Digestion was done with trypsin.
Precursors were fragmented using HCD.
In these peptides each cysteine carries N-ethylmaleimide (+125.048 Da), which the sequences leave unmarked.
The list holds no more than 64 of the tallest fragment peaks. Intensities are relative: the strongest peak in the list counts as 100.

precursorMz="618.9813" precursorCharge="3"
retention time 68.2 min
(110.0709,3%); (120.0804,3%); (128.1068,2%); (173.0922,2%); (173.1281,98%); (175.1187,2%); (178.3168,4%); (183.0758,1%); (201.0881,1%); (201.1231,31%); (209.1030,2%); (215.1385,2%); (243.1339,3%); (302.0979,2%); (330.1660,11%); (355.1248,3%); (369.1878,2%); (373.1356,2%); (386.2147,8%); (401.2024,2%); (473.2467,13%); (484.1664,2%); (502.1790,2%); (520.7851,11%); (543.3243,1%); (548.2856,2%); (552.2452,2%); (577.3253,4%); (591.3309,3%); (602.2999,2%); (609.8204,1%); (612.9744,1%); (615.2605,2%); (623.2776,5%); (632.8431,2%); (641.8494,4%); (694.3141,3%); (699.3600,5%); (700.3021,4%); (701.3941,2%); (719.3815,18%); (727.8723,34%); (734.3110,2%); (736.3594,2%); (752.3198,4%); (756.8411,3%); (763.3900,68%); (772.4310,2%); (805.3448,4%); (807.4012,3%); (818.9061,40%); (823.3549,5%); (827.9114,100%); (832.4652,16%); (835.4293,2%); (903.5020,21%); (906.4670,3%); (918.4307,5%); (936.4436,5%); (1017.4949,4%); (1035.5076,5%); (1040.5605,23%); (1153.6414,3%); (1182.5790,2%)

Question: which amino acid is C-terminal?
Arginine (R).

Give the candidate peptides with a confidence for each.
1. SLEAGDEIHALVFSPNR (99%)

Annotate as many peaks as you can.
110.07 (imm(H)), 120.08 (imm(F)), 173.09 (internal EA-CO), 173.13 (a2+), 175.12 (y1+), 183.08 (internal EA-H2O), 201.09 (internal EA), 201.12 (b2+), 209.10 (internal HA), 215.14 (internal LE-CO), 243.13 (internal LE), 302.10 (internal GDE), 330.17 (b3+), 369.19 (y3-NH3+), 373.14 (internal EAGD), 386.21 (y3+), 401.20 (b4+), 473.25 (y4+), 520.79 (y9++), 577.33 (y10++), 602.30 (y5-H2O+), 612.97 (p-H2O+++), 632.84 (y11-H2O++), 641.85 (y11++), 699.36 (y12++), 719.38 (y6+), 727.87 (y13++), 763.39 (y14++), 818.91 (y15-H2O++), 827.91 (y15++), 832.47 (y7+), 903.50 (y8+), 1040.56 (y9+), 1153.64 (y10+)

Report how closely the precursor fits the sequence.
The calculated m/z equals 618.9830; accordingly, the error equals -2.7 ppm.

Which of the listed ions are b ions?
b2, b3 and b4.